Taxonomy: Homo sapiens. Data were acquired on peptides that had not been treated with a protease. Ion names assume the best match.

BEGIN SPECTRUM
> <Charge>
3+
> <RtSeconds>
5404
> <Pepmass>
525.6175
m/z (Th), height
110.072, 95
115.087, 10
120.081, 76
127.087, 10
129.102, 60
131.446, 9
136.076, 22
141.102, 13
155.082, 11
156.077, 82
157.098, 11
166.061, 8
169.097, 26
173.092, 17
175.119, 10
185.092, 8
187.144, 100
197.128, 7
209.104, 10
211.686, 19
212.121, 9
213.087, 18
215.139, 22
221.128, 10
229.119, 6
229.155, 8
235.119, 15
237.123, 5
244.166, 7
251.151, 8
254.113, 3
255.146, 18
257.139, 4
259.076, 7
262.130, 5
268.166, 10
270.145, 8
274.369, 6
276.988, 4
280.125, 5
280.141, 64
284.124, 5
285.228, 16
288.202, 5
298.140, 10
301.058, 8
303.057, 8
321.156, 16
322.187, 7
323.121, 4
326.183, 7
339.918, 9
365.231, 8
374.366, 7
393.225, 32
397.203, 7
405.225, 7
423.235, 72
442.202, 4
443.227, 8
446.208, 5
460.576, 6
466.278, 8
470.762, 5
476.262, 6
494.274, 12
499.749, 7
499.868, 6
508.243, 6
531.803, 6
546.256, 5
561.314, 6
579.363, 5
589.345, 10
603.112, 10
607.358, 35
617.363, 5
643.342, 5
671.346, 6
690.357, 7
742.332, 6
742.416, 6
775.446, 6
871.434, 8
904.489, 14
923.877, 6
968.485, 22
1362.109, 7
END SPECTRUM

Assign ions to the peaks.
156.077: y1; 255.146: y2; 326.183: y3; 423.235: y4; 212.121: y4^2; 671.346: y6; 871.434: y8; 968.485: y9; 215.139: b2; 494.274: b5; 607.358: b6; 775.446: b8; 904.489: b9; 405.225: y4-18; 197.128: b2-18; 268.166: b3-18; 476.262: b5-18; 589.345: b6-18; 187.144: a2; 466.278: a5; 579.363: a6; 141.102: internal PA-28; 169.097: internal PA; 209.104: internal AH; 251.151: internal HL; 270.145: internal TPA; 280.141: internal AAH; 298.140: internal PAE; 322.187: internal AHL; 393.225: internal LAAH; 546.256: internal PAEFT; 110.072: imm(H); 120.081: imm(F)

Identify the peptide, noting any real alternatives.
TLAAHLPAEFTPAVH, 0.99

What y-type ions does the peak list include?
y1, y2, y3, y4, y6, y8 and y9.

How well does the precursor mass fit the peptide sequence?
theoretical_mz=525.6157; error=+3.4 ppm.